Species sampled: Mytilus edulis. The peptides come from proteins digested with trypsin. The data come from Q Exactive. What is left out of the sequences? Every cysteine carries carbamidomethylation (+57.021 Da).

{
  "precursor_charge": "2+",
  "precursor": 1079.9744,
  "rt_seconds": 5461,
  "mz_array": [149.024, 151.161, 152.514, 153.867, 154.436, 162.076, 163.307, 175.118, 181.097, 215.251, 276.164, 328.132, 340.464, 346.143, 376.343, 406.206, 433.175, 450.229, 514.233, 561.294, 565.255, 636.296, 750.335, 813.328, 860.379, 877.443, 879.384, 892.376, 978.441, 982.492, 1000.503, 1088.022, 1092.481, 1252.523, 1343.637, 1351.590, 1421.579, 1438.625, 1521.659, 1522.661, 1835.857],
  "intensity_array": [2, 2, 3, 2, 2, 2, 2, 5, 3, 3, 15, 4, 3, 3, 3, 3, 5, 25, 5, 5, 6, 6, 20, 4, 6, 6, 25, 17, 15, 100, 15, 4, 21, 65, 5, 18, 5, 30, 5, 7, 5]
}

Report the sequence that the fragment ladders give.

A neutral mass of 2157.934 Da follows from the precursor at m/z 1079.9744 with charge 2+.

The y ladder begins at 19.018 (water plus a proton) and is read from the C-terminus:
y1 175.118: +156.100 = R
y2 276.164: +101.046 = T
y4 450.229: +174.065 = a mass that would fit S + S
y5 565.255: +115.026 = D
y6 636.296: +71.041 = A
y7 750.335: +114.039 = N
y8 879.384: +129.049 = E
y9 978.441: +99.057 = V
y10 1092.481: +114.040 = N
y11 1252.523: +160.042 = C(+57.02)
y12 1351.590: +99.067 = V
y13 1438.625: +87.035 = S
Mass difference, last y ion to MH+: 720.32 = an open gap

Combined: {720.32}SVCNVENAD{174.065}TR. These steps give only the mass of each gap.

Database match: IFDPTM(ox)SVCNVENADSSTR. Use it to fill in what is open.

720.32: IFDPTM(ox), 720.315 by calculation
174.065: SS, 174.064 by calculation
Peptide mass: 2157.931 Da (calculated).

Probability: 0.99
Peak identities:
- 175.118: y1
- 276.164: y2
- 328.132: internal PTM(ox)-H2O
- 346.143: internal PTM(ox)
- 433.175: internal PTM(ox)S
- 450.229: y4
- 565.255: y5
- 636.296: y6
- 750.335: y7
- 860.379: y16-CH4SO 2+
- 879.384: y8
- 892.376: y16 2+
- 978.441: y9
- 1092.481: y10
- 1252.523: y11
- 1351.590: y12
- 1421.579: y13-NH3
- 1438.625: y13
- 1521.659: y14-CH4SO
- 1522.661: y14-CH4SO iso1